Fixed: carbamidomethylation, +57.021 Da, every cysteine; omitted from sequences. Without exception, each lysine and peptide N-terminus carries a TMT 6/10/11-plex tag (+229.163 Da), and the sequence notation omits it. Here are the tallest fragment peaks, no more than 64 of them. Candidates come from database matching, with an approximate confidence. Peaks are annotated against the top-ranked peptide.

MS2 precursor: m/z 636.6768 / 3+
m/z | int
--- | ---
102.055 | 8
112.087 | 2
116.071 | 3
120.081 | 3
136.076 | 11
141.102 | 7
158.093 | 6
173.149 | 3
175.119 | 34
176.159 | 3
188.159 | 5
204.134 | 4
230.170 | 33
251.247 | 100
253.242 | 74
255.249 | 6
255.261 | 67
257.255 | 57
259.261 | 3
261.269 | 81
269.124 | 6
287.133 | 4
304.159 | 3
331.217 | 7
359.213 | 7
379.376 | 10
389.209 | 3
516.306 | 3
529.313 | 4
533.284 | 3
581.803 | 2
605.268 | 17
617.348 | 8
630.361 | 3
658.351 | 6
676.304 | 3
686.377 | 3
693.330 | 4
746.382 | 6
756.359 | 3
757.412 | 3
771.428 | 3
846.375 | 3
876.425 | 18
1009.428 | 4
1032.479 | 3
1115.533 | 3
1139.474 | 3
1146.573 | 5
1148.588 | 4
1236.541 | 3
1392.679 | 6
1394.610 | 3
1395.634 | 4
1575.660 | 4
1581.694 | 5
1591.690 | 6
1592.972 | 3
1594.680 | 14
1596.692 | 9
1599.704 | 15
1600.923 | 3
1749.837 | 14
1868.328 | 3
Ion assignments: 175.119 y(1) | 304.159 y(2) | 516.306 y(4) | 617.348 y(5) | 359.213 b(1) | 605.268 b(3) | 676.304 b(4) | 581.803 b(6)(2+) | 1392.679 b(8) | 746.382 b(9)(2+) | 158.093 y(1)-NH3 | 287.133 y(2)-NH3 | 331.217 a(1) | 102.055 Imm-E | 112.087 Imm-R-NH3
Best match: EMDAKEETVLER
Est. probability: 0.90
Molecular formula: C75[13C]8H140N18[15N]2O28S | Calculated monoisotopic mass: 1907.0076 Da | Mass error: +0.5 ppm | Intensity explained: 16% | Bond coverage: 9 of 11 | Precursor neutral mass: 1907.009 Da | Residues the ladder does not order: M2-D3, K5-E6

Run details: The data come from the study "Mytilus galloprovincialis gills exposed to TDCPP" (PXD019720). The sample was sourced from Mytilus galloprovincialis. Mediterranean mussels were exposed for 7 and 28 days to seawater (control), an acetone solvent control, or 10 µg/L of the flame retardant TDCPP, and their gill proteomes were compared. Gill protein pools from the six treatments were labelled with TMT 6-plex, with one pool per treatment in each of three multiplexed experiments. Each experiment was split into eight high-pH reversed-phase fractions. Sample conditions: run type: fraction series; material: gills; mixed conditions: control, solvent control (acetone) and TDCPP 10 µg/L at 7 and 28 days; extract: high pH reversed-phase peptide fraction; fraction: fraction 1. Protease for the digest: trypsin. The mass spectrometer was LTQ Orbitrap Elite.